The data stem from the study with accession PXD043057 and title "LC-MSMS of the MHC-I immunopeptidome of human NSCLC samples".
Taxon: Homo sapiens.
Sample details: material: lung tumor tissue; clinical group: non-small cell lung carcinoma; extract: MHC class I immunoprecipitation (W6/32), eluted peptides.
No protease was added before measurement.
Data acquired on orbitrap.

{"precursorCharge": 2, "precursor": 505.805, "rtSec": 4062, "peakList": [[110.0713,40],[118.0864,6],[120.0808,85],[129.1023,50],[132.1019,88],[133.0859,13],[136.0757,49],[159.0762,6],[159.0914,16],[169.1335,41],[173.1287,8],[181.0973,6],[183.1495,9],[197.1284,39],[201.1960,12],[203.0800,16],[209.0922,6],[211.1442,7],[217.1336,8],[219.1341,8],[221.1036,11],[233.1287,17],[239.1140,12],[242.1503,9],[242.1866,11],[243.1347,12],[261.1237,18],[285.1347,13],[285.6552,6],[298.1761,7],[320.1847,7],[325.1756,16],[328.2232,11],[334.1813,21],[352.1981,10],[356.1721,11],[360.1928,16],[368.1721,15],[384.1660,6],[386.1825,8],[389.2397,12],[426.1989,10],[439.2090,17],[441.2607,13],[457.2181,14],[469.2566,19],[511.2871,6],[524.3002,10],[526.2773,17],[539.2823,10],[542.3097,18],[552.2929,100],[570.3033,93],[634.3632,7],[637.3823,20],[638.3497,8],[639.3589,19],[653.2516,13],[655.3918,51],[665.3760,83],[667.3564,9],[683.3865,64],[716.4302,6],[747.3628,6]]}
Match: IAFHTIPVI [highly likely]
Modified residues: none
Chemical formula: C50H79N11O11
Calculated monoisotopic mass: 1009.5961 Da
Intensity explained: 63%
Bonds covered: 4 of 8
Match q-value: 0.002
Source protein: All-trans-retinol 13,14-reductase (RETSAT, Q6NUM9)
Order not fixed by the main ion series: I1-H4, P7-V8
Labelled peaks:
- y1, 132.1019
- y3, 328.2232
- b4, 469.2566
- b5, 570.3033
- b5^2, 285.6552
- b6, 683.3865
- b5-18, 552.2929
- b6-18, 665.3760
- a4, 441.2607
- a5, 542.3097
- a6, 655.3918
- int. PV-28, 169.1335
- int. IP-28, 183.1495
- int. PV, 197.1284
- int. IP, 211.1442
- int. HT-18, 221.1036
- int. HT, 239.1140
- int. FH, 285.1347
- int. HTI, 352.1981
- int. AFH, 356.1721
- int. FHT-18, 368.1721
- int. FHT, 386.1825
- int. AFHT, 457.2181
- imm(H), 110.0713
- imm(F), 120.0808